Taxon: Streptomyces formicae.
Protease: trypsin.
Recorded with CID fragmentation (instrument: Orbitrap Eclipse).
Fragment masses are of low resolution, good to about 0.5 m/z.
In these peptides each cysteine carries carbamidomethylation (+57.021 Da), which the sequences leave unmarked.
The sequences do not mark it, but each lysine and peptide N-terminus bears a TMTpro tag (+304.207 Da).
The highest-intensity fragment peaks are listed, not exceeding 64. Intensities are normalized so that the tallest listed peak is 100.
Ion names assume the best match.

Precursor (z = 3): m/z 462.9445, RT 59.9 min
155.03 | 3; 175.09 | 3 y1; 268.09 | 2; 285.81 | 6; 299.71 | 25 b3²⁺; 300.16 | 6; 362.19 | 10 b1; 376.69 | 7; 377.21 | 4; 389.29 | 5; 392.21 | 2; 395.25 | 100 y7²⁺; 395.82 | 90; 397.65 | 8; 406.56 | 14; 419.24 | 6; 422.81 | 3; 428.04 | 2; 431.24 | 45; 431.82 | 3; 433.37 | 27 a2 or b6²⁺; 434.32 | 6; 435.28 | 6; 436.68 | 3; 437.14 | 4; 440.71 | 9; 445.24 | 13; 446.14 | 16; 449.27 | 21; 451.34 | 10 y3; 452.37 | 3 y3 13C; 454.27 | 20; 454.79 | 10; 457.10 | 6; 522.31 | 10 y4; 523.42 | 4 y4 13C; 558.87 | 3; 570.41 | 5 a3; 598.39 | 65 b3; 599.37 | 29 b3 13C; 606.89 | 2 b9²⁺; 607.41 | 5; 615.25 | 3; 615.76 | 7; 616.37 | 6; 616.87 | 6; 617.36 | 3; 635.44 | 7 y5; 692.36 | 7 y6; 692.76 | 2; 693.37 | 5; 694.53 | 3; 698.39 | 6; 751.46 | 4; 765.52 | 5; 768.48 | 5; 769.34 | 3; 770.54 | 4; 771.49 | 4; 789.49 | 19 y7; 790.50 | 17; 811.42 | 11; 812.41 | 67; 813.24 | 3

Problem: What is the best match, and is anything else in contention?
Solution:
* GVHPGLAYLR: confident, 99%

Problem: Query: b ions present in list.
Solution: b1, b3 and b9.

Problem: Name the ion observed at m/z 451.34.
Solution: m/z 451.34 is assigned as y3, that is, the last 3 residues (YLR), charge 1+.

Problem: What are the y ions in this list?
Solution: y1, y3, y4, y5, y6 and y7.

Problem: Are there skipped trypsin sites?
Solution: No site was missed.